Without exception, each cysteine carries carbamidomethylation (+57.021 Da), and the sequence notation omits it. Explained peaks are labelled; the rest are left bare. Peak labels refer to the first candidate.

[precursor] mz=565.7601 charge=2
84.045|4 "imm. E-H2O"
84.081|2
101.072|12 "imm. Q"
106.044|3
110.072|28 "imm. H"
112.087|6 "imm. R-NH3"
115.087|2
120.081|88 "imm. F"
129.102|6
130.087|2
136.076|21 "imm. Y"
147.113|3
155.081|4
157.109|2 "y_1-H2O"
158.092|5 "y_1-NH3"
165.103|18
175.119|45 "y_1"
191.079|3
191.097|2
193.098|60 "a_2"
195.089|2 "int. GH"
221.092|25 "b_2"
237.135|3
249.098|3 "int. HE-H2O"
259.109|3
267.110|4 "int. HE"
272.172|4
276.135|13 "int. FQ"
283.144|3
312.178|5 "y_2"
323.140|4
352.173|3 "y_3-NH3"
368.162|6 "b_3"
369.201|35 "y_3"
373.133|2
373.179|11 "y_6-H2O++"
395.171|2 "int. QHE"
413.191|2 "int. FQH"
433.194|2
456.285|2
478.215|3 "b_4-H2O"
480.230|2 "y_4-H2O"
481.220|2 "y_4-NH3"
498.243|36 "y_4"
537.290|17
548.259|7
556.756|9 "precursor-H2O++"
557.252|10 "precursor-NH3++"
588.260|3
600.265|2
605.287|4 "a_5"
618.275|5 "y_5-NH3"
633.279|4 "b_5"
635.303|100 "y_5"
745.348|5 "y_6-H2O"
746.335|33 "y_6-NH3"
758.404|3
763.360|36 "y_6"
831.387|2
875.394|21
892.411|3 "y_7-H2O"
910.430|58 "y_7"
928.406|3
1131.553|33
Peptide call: GYFQHEGHR [0.99]
Modifications: none | Elemental formula: C50H67N17O14

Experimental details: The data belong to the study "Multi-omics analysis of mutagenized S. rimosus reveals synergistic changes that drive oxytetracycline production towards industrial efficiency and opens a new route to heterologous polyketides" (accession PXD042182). The sample material stems from Streptomyces rimosus subsp. rimosus. Conditions of this sample: material: cells. Protease: trypsin. The data come from Q Exactive HF. Note that fragments of known charge are reported as if singly charged.